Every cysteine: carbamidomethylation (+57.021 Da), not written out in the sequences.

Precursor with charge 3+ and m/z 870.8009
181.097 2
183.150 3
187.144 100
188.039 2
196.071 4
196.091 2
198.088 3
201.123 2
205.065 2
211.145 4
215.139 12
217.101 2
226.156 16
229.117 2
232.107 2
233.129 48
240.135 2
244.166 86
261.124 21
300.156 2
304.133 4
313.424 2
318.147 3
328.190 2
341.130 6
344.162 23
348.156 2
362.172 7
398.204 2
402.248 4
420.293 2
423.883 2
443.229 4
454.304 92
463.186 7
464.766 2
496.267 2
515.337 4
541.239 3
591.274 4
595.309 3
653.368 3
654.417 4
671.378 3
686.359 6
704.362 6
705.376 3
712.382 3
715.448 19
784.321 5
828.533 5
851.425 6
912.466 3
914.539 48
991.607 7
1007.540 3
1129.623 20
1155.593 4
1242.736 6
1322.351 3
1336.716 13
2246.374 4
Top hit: TIPYSDKLFGM[Oxidation]VLGSAPYTVPLPK
Estimated probability: 90%
Alternative assignments: none close
Calculated monoisotopic mass: 2609.3815 Da
Mass error: -0.2 ppm
Bonds covered: 6 of 23
Taxon: Mus musculus
Stretches of unproven order: T1-I2, P3-L13, G14-A16, P17-Y18, T19-V20, P21-L22, P23-K24
Annotated peaks: 244.166 y2, 454.304 y4, 654.417 y6, 914.539 y8, 1129.623 y11, 215.139 b2, 226.156 y2-H2O, 187.144 a2, 183.150 int IP-CO, 201.123 int TV, 205.065 int GM[Oxidation], 211.145 int IP, 233.129 int PY-CO, 261.124 int PY, 304.133 int GM[Oxidation]V, 344.162 int PYT-H2O, 348.156 int PYS, 362.172 int PYT, 463.186 int PYSD, 591.274 int PYSDK, 671.378 int PYTVPL, 704.362 int PYSDKL

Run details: Sample from Mus musculus. Proteins were cut into peptides with trypsin. The spectra were recorded on Q Exactive. Fragment m/z values are singly charged equivalents where a charge could be assigned, and as recorded otherwise.